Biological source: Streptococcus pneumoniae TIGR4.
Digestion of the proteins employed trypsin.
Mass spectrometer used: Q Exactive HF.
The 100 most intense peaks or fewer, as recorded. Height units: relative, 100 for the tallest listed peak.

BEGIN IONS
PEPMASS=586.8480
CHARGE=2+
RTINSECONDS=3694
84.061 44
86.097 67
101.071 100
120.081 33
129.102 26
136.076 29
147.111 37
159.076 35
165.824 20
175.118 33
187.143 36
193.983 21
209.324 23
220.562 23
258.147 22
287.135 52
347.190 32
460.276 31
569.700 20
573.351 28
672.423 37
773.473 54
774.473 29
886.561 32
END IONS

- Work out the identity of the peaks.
  101.071 immonium Q, 86.097 immonium L/I, 773.473 y7, 287.135 b3, 147.111 y1, 672.423 y6, 159.076 b2, 886.561 y8, 347.190 y3, 460.276 y4, 774.473 y7 13C, 573.351 y5, 129.102 y1-H2O, 258.147 y2-H2O

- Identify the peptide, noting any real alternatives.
  TGQITVLLAEK - 99%

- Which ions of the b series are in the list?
  b2 and b3.